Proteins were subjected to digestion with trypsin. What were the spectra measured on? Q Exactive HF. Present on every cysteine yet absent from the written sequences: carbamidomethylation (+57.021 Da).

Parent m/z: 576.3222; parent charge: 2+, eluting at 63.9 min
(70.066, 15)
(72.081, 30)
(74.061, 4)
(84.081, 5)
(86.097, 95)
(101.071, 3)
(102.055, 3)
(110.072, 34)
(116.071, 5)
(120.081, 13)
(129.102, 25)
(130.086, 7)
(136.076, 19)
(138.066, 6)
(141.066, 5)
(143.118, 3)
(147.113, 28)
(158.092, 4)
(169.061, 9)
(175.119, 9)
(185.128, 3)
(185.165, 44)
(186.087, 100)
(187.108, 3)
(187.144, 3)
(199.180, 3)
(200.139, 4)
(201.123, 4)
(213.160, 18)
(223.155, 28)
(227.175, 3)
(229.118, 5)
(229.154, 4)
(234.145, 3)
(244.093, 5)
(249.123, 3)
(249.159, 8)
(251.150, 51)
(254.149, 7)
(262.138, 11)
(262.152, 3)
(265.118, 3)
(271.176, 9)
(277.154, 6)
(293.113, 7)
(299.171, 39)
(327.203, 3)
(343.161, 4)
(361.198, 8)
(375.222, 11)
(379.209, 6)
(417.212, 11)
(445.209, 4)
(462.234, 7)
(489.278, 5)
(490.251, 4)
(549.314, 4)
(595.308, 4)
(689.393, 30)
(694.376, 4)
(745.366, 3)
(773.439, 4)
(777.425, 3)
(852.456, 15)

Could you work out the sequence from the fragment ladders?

For precursor m/z 576.3222 and charge 2+: neutral mass 1150.630 Da.

y series (read from the C-terminus; start 19.018, water plus a proton):
y1 147.113: +128.095 = K
y2 262.138: +115.025 = D
y3 375.222: +113.084 = L/I
y4 490.251: +115.029 = D
y? 773.439: +283.188 = residues not identified by this step
Intact peptide (MH+) less the final y ion: 378.20 = residues not identified by this step

b ladder, read from the N-terminal end, beginning with a proton (1.007):
b2 251.150: +250.143 = a mass that would fit H + L/I
b3 379.209: +128.059 = Q
b5 549.314: +170.105 = a mass that would fit A + V, or G + L/I
b7 777.425: +228.111 = a mass that would fit D + L/I, or E + V, or M + P
MH+ less water exceeds the last b ion by 356.20, corresponding to residues not identified by this step

Between the cleavages of b 549.314 and y 490.251, by the precursor mass: 113.08 = L/I

That gives [gap 250.143]Q[gap 170.105]LDLDK; these steps do not settle the rest. I and L are not distinguished.

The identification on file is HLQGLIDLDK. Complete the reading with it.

- HL: calculated 250.143, observed 250.143
- GL: calculated 170.106, observed 170.105
Its calculated mass is 1150.635 Da, and the precursor gives 1150.630.

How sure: almost certain, 99%
Peaks accounted for: 84.081 is immonium K-NH3 | 86.097 is immonium L/I | 101.071 is immonium Q | 110.072 is immonium H | 129.102 is y(1)-H2O | 130.086 is y(1)-NH3 | 147.113 is y(1) | 223.155 is a(2) | 251.150 is b(2) | 262.138 is y(2) | 299.171 is internal-LQG | 361.198 is b(3)-H2O | 375.222 is y(3) | 379.209 is b(3) | 490.251 is y(4) | 549.314 is b(5) | 773.439 is y(7) | 777.425 is b(7)